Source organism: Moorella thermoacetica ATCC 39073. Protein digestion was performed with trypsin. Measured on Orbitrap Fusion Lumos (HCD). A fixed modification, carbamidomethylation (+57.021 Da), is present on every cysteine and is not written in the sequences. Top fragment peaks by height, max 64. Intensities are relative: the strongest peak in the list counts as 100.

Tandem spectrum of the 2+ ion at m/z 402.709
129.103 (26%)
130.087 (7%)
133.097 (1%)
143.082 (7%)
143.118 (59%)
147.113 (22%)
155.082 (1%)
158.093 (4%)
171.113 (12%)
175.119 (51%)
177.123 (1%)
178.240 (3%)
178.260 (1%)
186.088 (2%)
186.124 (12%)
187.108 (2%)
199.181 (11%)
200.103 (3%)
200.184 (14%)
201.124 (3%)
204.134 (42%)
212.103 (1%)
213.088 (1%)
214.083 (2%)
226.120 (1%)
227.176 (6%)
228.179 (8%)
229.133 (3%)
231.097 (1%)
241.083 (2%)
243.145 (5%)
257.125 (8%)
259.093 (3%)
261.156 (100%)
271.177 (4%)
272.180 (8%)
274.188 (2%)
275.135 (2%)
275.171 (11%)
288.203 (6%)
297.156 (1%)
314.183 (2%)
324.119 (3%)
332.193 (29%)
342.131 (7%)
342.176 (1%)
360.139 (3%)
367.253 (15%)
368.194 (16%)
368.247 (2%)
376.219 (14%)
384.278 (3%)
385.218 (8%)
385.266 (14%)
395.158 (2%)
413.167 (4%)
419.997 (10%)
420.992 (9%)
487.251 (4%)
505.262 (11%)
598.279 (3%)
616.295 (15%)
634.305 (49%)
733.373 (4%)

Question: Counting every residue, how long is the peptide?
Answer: It contains 8 residues.

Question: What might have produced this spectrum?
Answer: AVEETAGK
P(correct): 99%

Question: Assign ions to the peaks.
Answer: 147.113 = y1, 204.134 = y2, 275.171 = y3, 376.219 = y4, 505.262 = y5, 634.305 = y6, 733.373 = y7, 171.113 = b2, 129.103 = y1-H2O, 130.087 = y1-NH3, 186.124 = y2-H2O, 187.108 = y2-NH3, 487.251 = y5-H2O, 616.295 = y6-H2O, 143.118 = a2, 342.131 = EET-H2O internal, 360.139 = EET internal

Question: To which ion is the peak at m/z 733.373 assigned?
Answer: Peak m/z 733.373 -> y7: the last 7 residues (VEETAGK), charge 1+.

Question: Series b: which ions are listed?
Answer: b2.

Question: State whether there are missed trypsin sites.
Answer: There are none.

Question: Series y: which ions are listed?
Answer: y1, y2, y3, y4, y5, y6 and y7.